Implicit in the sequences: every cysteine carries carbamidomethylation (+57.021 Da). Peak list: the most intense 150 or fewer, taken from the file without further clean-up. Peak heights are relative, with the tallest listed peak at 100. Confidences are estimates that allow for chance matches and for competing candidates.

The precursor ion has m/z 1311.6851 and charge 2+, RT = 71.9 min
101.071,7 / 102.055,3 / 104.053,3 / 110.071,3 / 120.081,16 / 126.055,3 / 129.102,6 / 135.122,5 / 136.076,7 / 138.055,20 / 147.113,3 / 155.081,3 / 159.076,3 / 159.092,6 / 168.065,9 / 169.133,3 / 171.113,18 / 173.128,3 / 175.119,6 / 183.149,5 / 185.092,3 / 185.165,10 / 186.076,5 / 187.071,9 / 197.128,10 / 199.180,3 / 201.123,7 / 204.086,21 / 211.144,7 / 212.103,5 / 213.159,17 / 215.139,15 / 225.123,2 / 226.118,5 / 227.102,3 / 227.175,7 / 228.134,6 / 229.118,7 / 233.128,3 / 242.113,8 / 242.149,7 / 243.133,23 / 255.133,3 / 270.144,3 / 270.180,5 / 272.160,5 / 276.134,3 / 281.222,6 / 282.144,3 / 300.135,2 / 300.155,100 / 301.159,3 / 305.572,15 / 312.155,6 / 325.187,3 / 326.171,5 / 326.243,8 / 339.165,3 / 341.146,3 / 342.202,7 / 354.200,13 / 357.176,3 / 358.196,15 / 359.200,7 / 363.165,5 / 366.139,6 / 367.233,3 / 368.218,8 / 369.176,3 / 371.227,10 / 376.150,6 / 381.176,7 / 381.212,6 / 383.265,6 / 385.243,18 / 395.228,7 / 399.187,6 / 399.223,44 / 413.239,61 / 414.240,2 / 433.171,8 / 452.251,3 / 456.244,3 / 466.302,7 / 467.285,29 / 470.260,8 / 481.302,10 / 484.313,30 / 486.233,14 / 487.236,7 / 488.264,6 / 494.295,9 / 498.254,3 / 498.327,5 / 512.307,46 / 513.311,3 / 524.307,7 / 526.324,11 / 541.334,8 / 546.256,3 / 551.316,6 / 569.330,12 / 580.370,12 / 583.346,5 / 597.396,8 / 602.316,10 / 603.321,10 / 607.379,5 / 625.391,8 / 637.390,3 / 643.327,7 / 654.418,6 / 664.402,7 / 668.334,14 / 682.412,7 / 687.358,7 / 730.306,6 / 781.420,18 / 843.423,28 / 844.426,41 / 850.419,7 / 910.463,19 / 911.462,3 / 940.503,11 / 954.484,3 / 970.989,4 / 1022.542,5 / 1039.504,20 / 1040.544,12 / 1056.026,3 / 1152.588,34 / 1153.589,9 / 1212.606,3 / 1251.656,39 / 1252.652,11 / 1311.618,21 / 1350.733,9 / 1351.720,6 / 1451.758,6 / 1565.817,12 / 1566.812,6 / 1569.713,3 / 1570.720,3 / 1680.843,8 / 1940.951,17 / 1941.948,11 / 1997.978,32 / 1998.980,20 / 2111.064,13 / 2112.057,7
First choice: LGELVLGPYDNTVVLEELRAGTTY
How sure: very high
Alternative assignments: -
Formula: C118H188N28O39
Monoisotopic mass: 2621.3588 Da
Intensity explained: 49%
Bonds covered: 15 of 23
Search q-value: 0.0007
From protein: Collagen alpha-1(XII) chain (Col12a1, Q60847)
Taxon: Mus musculus
Peak assignments:
b3	300.16
b4	413.24
b5	512.31
int GELV	399.22
y11	1251.66
y10	1152.59
y18	1997.98
a5	484.31
y9	1039.50
y18 13C	1998.98
y8	910.46
y7	781.42
b2	171.11
a4	385.24
y17	1940.95
y6	668.33
y19	2111.06
y14	1565.82
y11 13C	1252.65
y17 13C	1941.95
y12	1350.73
b5-H2O	494.30
y10 13C	1153.59
int GPYD	433.17
b6	625.39
y15	1680.84
int LVL	326.24
a6	597.40
immonium Y	136.08
int ELV	342.20
b7	682.41
b4-H2O	395.23
b7-H2O	664.40
y19 13C	2112.06
int LVLG	383.27
a7	654.42
int PYD	376.15
y14 13C	1566.81
int VLG	270.18
b6-H2O	607.38
a3	272.16
y17^2	970.99
b3 13C	301.16
b3-H2O	282.14
int VLGP	367.23
immonium E	102.06
b5 13C	513.31
y8 13C	911.46
y19^2	1056.03
b4 13C	414.24

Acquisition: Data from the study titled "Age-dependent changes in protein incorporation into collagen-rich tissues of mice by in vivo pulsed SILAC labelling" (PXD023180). Material from Mus musculus was analysed. Male mice were fed a heavy-lysine SILAC diet for 3-week pulses at different ages (weaning to 7 weeks, with or without a 3-week light chase; 12–15 weeks; 42–45 weeks). The study measured new protein incorporation into cartilage, bone, skin and plasma to follow proteome turnover during skeletal growth and ageing. The sample: treatment: pulsed SILAC heavy lysine diet. The protein sample was treated with trypsin for digestion. Which fragmentation method? HCD.